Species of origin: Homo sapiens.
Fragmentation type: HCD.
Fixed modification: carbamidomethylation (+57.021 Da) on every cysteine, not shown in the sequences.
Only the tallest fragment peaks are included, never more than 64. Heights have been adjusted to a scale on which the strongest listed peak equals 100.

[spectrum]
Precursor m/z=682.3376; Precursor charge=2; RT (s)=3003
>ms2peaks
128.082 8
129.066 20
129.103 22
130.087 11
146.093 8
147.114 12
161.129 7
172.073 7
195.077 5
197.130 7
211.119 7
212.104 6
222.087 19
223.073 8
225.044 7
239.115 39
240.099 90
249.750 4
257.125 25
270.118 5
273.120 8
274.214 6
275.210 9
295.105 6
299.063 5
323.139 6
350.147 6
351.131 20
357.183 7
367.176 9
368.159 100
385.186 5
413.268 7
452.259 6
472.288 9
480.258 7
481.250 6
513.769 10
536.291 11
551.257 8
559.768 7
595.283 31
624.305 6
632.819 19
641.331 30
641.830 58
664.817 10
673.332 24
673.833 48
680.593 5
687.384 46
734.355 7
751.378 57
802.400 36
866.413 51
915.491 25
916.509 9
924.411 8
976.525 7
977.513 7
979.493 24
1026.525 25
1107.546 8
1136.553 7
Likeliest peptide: QQQLDSQNM[Oxidation]KK
How sure: 0.99
Chemical formula: C54H94N18O21S; Theoretical neutral mass: 1362.6562 Da; Precursor mass error: +3.3 ppm; Bond coverage: 7 of 10; From protein: Intraflagellar transport protein 74 homolog (IFT74, Q96LB3); Location: 248-258; Measured neutral mass: 1362.661 Da
Peak identities: y1 +K = 147.114 | y2 +K = 275.210 | y4 +NM[Oxidation] = 536.291 | y6 +SQ = 751.378 | y7 +D = 866.413 | y8 +L = 979.493 | y9 +Q = 1107.546 | b2 +QQ = 257.125 | b3 +Q = 385.186 | y1-H2O = 129.103 | y1-NH3 = 130.087 | y4-CH4SO = 472.288 | y6-CH4SO = 687.384 | y6-NH3 = 734.355 | y8-CH4SO = 915.491 | b2-H2O = 239.115 | b2-NH3 = 240.099 | b3-H2O = 367.176 | b3-NH3 = 368.159 | b4-H2O = 480.258 | b4-NH3 = 481.250 | b5-H2O = 595.283 | b8-H2O = 924.411 | a3 = 357.183 | parent-H2O++ = 673.332 | parent-NH3++ = 673.833